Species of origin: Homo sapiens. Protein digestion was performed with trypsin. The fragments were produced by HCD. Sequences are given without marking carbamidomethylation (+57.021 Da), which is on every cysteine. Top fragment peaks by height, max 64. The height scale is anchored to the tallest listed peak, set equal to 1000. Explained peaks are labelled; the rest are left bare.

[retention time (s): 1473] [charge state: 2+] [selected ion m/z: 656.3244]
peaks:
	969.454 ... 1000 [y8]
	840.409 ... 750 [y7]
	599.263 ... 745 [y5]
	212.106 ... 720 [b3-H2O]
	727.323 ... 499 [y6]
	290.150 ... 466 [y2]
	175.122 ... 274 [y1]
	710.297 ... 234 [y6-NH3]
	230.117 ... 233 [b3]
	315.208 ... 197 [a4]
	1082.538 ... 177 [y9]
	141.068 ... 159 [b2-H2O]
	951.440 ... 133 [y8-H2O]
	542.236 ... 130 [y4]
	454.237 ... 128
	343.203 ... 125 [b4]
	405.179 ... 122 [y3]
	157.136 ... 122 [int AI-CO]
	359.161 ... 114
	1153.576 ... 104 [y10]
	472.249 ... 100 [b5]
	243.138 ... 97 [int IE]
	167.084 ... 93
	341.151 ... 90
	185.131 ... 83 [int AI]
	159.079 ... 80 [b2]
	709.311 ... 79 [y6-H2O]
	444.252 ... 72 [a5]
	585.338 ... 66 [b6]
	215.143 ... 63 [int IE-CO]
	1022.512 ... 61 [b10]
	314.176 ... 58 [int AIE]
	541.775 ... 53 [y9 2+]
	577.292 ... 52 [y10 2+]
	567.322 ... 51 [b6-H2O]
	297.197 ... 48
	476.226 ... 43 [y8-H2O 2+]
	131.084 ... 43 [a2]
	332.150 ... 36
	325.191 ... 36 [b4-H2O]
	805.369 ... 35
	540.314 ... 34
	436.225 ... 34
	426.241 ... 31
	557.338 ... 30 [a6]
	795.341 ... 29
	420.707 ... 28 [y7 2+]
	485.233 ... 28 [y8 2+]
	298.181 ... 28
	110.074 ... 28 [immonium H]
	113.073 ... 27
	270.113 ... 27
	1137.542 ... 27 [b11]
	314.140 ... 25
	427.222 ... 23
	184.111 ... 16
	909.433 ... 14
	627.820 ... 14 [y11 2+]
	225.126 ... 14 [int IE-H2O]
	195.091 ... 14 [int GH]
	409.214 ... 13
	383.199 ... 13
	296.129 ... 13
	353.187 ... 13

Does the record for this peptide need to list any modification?
Yes. Mods: deamidation on N10.

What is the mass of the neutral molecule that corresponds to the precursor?
Multiplying (m/z − 1.00728) by 2 gives a neutral mass of 1310.634 Da.

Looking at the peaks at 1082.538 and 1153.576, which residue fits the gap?
Observed difference: 71.038. Matching residue: alanine (A). Residue mass: 71.037.

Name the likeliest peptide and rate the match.
GTAIELQGHN(+0.98)DR (prob. 99%)

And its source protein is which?
WD repeat and FYVE domain-containing protein 2 (WDFY2, Q96P53), residues 233 to 244.